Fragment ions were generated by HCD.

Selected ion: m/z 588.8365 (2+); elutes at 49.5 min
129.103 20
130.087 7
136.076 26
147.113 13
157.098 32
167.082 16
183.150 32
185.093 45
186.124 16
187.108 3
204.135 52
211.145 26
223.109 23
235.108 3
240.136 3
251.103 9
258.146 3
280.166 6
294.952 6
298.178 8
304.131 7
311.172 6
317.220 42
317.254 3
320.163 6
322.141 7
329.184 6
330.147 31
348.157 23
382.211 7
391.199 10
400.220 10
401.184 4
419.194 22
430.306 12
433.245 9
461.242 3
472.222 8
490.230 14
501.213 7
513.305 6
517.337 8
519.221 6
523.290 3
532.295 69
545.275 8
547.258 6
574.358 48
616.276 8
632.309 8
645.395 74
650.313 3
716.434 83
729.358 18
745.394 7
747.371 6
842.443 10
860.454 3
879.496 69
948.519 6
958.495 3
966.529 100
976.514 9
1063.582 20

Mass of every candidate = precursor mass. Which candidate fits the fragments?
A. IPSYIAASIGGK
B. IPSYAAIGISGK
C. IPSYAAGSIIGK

Answer C: IPSYAAGSIIGK. For the b and y ions, the match counts are 10 for A, 12 for B and 17 for C.

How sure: 99%
Explained peaks: 129.103 -> y1-18 | 130.087 -> y1-17 | 136.076 -> immonium Y | 147.113 -> y1 | 157.098 -> internal PS-28 | 167.082 -> internal PS-18 | 183.150 -> a2 | 185.093 -> internal PS | 186.124 -> y2-18 | 187.108 -> y2-17 | 204.135 -> y2 | 211.145 -> b2 | 223.109 -> internal SY-28 | 235.108 -> internal YA | 240.136 -> internal GSI-18 | 251.103 -> internal SY | 258.146 -> internal GSI | 280.166 -> b3-18 | 298.178 -> b3 | 304.131 -> internal SYA-18 | 317.220 -> y3 | 322.141 -> internal SYA | 329.184 -> internal AGSI | 330.147 -> internal PSY-18 | 348.157 -> internal PSY | 419.194 -> internal PSYA | 430.306 -> y4 | 433.245 -> a4 | 461.242 -> b4 | 490.230 -> internal PSYAA | 517.337 -> y5 | 523.290 -> y11-18^2+ | 532.295 -> y11^2+ | 574.358 -> y6 | 645.395 -> y7 | 716.434 -> y8 | 729.358 -> b8-18 | 747.371 -> b8 | 842.443 -> b9-18 | 860.454 -> b9 | 879.496 -> y9 | 948.519 -> y10-18 | 966.529 -> y10 | 1063.582 -> y11